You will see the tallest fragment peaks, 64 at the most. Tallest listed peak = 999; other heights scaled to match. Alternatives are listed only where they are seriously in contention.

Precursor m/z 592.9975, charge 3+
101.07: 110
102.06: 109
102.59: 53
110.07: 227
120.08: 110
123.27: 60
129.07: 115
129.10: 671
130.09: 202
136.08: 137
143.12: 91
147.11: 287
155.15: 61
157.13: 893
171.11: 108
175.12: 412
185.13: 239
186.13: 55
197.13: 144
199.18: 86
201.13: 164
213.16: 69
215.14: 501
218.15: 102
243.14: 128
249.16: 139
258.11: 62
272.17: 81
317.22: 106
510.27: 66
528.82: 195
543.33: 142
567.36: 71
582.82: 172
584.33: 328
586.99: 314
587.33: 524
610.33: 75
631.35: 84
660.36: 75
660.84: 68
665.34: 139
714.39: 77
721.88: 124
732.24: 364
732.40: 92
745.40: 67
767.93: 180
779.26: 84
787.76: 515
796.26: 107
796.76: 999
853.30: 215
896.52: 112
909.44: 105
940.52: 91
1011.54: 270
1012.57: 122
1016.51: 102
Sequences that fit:
#1 ELLEKHMDTLHLVAK	almost certain
Modifications: none
Formula: C79H133N21O23S
Calculated mass: 1775.9604 Da
Mass error: +5.8 ppm
Bonds covered: 7 of 14
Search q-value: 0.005
Source protein: ATP-dependent zinc metalloprotease FtsH (ftsH, A0A1M6DXY9)
Residues: 567-581
Observed mass: 1775.971 Da
Stretches of unproven order: E1-L2, L3-K5, H6-M7, D8-L10, H11-L12
Interpreted peaks: a1 at 102.06 | Imm-H at 110.07 | y1-H2O at 129.10 | y1-NH3 at 130.09 | y1 at 147.11 | y2-NH3 at 201.13 | a2 at 215.14 | y2 at 218.15 | b2 at 243.14 | y3 at 317.22 | y5 at 567.36 | y10++ at 582.82 | precursor-H2O+++ at 586.99 | precursor-NH3+++ at 587.33 | b11-H2O++ at 665.34 | b12-H2O++ at 721.88 | b6-H2O at 732.40 | y13++ at 767.93 | y8 at 896.52

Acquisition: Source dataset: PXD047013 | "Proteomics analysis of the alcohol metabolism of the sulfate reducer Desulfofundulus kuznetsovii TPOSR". Sample origin: Desulfofundulus sp. TPOSR. Sample details: strain: TPOSR (DSM 110707); genome: GCF_011393055.1; material: cells; treatment: lactate (20 mM) as electron donor; time: mid-exponential phase. Proteins were digested with trypsin. The peptide ions were fragmented by HCD; the mass spectrometer was Orbitrap Exploris 480.